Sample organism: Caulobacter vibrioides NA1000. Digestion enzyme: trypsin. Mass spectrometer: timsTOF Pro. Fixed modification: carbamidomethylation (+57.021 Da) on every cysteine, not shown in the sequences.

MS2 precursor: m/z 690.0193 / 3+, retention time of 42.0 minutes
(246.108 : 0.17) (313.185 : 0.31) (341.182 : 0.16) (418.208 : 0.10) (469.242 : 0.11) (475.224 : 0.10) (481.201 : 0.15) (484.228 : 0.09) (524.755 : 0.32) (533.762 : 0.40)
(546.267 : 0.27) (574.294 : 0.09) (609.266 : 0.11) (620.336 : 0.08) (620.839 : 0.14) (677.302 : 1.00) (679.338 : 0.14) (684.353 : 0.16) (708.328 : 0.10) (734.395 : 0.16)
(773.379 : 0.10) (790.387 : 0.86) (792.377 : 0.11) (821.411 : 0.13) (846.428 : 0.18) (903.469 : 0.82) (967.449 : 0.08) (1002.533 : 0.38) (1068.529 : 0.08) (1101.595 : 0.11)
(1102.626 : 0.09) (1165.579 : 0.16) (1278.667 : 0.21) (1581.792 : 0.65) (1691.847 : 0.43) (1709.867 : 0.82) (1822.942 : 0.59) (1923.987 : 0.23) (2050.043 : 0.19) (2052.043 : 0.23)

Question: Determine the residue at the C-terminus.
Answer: Arginine (R)

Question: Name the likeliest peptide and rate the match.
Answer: SGTIQDVEHVVILMQENR (near certain, 99%)

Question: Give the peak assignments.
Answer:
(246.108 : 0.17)[b3] (313.185 : 0.31)[?] (341.182 : 0.16)[b4-H2O] (418.208 : 0.10)[y3] (469.242 : 0.11)[b5-H2O] (475.224 : 0.10)[b9-H2O(2+)] (481.201 : 0.15)[internal DVEH] (484.228 : 0.09)[b9(2+)] (524.755 : 0.32)[b10-H2O(2+)] (533.762 : 0.40)[b10(2+)]
(546.267 : 0.27)[y4] (574.294 : 0.09)[b11-H2O(2+)] (609.266 : 0.11)[?] (620.336 : 0.08)[?] (620.839 : 0.14)[?] (677.302 : 1.00)[y5] (679.338 : 0.14)[?] (684.353 : 0.16)[y11(2+)] (708.328 : 0.10)[?] (734.395 : 0.16)[?]
(773.379 : 0.10)[?] (790.387 : 0.86)[y6] (792.377 : 0.11)[?] (821.411 : 0.13)[?] (846.428 : 0.18)[y14-H2O(2+)] (903.469 : 0.82)[y7] (967.449 : 0.08)[b9] (1002.533 : 0.38)[y8] (1068.529 : 0.08)[?] (1101.595 : 0.11)[y9]
(1102.626 : 0.09)[?] (1165.579 : 0.16)[b11] (1278.667 : 0.21)[b12] (1581.792 : 0.65)[y13] (1691.847 : 0.43)[y14-H2O] (1709.867 : 0.82)[y14] (1822.942 : 0.59)[y15] (1923.987 : 0.23)[y16] (2050.043 : 0.19)[?] (2052.043 : 0.23)[?]

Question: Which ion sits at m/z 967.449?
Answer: That peak, m/z 967.449, is b9: the first 9 residues (SGTIQDVEH), charge 1+.

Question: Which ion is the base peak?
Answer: The peak at m/z 677.302 belongs to y5, i.e. the last 5 residues (MQENR), charge 1+.